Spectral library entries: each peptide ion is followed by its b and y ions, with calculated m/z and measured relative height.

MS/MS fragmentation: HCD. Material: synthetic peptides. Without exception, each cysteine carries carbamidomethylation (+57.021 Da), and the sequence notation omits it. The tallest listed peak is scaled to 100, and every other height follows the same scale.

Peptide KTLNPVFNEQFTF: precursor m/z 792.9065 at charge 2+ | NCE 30
    1318.679 Th / 13 = b11+
    1171.611 Th / 37 = b10+
    1128.536 Th / 5 = y9+
    1043.552 Th / 19 = b9+
    932.415 Th / 1 = y7+
    914.509 Th / 15 = b8+
    800.466 Th / 30 = b7+
    785.346 Th / 1 = y6+
    710.367 Th / 9 = b12++
    659.843 Th / 13 = b11++
    653.398 Th / 38 = b6+
    586.309 Th / 9 = b10++
    554.330 Th / 5 = b5+
    542.261 Th / 4 = y4+
    522.280 Th / 23 = b9++
    457.758 Th / 3 = b8++
    457.277 Th / 28 = b4+
    414.202 Th / 10 = y3+
    400.737 Th / 1 = b7++
    343.234 Th / 7 = b3+
    327.203 Th / 2 = b6++
    267.134 Th / 100 = y2+
    230.150 Th / 4 = b2+
    166.086 Th / 36 = y1+

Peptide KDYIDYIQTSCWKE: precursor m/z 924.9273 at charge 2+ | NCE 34
    1442.662 Th / 2 = y11+
    1329.578 Th / 17 = y10+
    1227.589 Th / 4 = b10+
    1214.551 Th / 12 = y9+
    1140.557 Th / 4 = b9+
    1051.488 Th / 17 = y8+
    1039.510 Th / 10 = b8+
    938.404 Th / 23 = y7+
    911.451 Th / 25 = b7+
    810.345 Th / 33 = y6+
    798.367 Th / 31 = b6+
    709.297 Th / 31 = y5+
    635.304 Th / 42 = b5+
    622.265 Th / 31 = y4+
    570.782 Th / 2 = b9++
    520.277 Th / 33 = b4+
    462.235 Th / 31 = y3+
    407.193 Th / 54 = b3+
    276.155 Th / 100 = y2+
    244.129 Th / 73 = b2+
    148.060 Th / 2 = y1+

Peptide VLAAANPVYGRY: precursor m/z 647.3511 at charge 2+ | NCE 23
    1081.542 Th / 46 = y10+
    1010.505 Th / 21 = y9+
    939.468 Th / 29 = y8+
    868.431 Th / 47 = y7+
    754.388 Th / 100 = y6+
    657.336 Th / 7 = y5+
    597.817 Th / 9 = y11++
    558.267 Th / 16 = y4+
    556.814 Th / 8 = b11++
    541.275 Th / 17 = y10++
    540.314 Th / 21 = b6+
    434.719 Th / 3 = y7++
    426.271 Th / 17 = b5+
    395.204 Th / 18 = y3+
    377.698 Th / 4 = y6++
    355.234 Th / 20 = b4+
    338.182 Th / 4 = y2+
    284.197 Th / 28 = b3+
    213.160 Th / 37 = b2+
    182.081 Th / 16 = y1+

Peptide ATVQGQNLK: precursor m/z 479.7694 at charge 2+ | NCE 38
    786.447 Th / 24 = y7+
    687.378 Th / 32 = y6+
    559.320 Th / 100 = y5+
    502.298 Th / 8 = y4+
    374.240 Th / 41 = y3+
    260.197 Th / 28 = y2+
    173.092 Th / 53 = b2+
    147.113 Th / 38 = y1+

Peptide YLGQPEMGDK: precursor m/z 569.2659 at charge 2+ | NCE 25
    974.461 Th / 9 = y9+
    861.377 Th / 100 = y8+
    804.356 Th / 3 = y7+
    676.297 Th / 62 = y6+
    487.734 Th / 4 = y9++
    462.235 Th / 12 = b4+
    450.202 Th / 4 = y4+
    334.176 Th / 5 = b3+
    319.161 Th / 3 = y3+
    277.155 Th / 39 = b2+
    147.113 Th / 2 = y1+

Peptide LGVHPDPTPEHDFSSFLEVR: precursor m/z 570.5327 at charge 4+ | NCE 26
    1099.542 Th / 5 = y9+
    1043.516 Th / 2 = b10+
    984.515 Th / 6 = y8+
    938.947 Th / 5 = b17++
    936.942 Th / 14 = y16++
    882.405 Th / 22 = b16++
    837.446 Th / 11 = y7+
    830.902 Th / 20 = y14++
    817.420 Th / 8 = b8+
    808.871 Th / 39 = b15++
    782.376 Th / 6 = y13++
    765.355 Th / 18 = b14++
    750.414 Th / 14 = y6+
    731.852 Th / 61 = y12++
    722.680 Th / 42 = y19+++
    721.839 Th / 18 = b13++
    716.373 Th / 6 = b7+
    703.673 Th / 4 = y18+++
    670.650 Th / 5 = y17+++
    663.382 Th / 21 = y5+
    648.304 Th / 14 = b12++
    624.964 Th / 4 = y16+++
    619.320 Th / 38 = b6+
    618.804 Th / 11 = y10++
    590.791 Th / 2 = b11++
    554.270 Th / 7 = y14+++
    516.314 Th / 95 = y4+
    432.539 Th / 2 = b12+++
    409.214 Th / 12 = b8++
    407.240 Th / 17 = b4+
    403.230 Th / 100 = y3+
    358.690 Th / 2 = b7++
    332.195 Th / 6 = y5++
    310.164 Th / 13 = b6++
    274.187 Th / 44 = y2+
    258.661 Th / 21 = y4++
    175.119 Th / 8 = y1+
    171.113 Th / 9 = b2+

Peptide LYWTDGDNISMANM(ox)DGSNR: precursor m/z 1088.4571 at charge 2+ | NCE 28
    1612.633 Th / 7 = y15+
    1325.557 Th / 8 = y12+
    1211.514 Th / 21 = y11+
    1098.430 Th / 100 = y10+
    1078.484 Th / 19 = b9+
    1011.398 Th / 35 = y9+
    965.400 Th / 9 = b8+
    950.383 Th / 42 = y17++
    880.358 Th / 40 = y8+
    809.321 Th / 34 = y7+
    695.278 Th / 8 = y6+
    679.309 Th / 6 = b5+
    548.242 Th / 8 = y5+
    463.234 Th / 19 = b3+
    433.215 Th / 11 = y4+
    289.162 Th / 6 = y2+
    277.155 Th / 7 = b2+
    175.119 Th / 6 = y1+